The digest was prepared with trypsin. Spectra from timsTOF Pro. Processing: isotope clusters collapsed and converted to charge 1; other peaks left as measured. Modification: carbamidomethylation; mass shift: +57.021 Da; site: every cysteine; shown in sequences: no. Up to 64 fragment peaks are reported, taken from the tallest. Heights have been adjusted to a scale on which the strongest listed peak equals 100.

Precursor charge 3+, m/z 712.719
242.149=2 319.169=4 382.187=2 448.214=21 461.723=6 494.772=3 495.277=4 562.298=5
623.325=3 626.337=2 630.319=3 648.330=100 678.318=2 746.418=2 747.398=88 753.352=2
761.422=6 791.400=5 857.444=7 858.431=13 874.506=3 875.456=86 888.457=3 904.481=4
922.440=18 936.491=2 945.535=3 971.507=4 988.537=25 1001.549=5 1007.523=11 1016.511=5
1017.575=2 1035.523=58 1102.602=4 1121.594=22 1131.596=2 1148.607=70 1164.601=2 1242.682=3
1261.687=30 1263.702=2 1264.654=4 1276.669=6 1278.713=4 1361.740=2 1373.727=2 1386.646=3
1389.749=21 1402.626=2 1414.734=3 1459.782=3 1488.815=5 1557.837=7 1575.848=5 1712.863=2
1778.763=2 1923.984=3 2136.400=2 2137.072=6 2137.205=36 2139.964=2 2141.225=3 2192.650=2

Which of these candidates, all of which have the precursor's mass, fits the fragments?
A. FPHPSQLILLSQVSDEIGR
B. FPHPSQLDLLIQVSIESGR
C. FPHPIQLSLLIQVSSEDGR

B; FPHPSQLDLLIQVSIESGR. b and y ions that find a matching peak: 2 for A, 16 for B and 1 for C.

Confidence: near certain
Fragment matches: QL internal (242.149) | y(3) (319.169) | b(3) (382.187) | y(4) (448.214) | b(8)^2 (461.723) | y(9)^2 (494.772) | y(6)-H2O (630.319) | y(6) (648.330) | y(7) (747.398) | y(8)-H2O (857.444) | y(8)-NH3 (858.431) | y(8) (875.456) | b(8) (922.440) | y(9)-NH3 (971.507) | y(9) (988.537) | a(9) (1007.523) | b(9) (1035.523) | b(10) (1148.607) | b(11) (1261.687) | b(12) (1389.749) | b(13) (1488.815) | b(14)-H2O (1557.837) | b(14) (1575.848)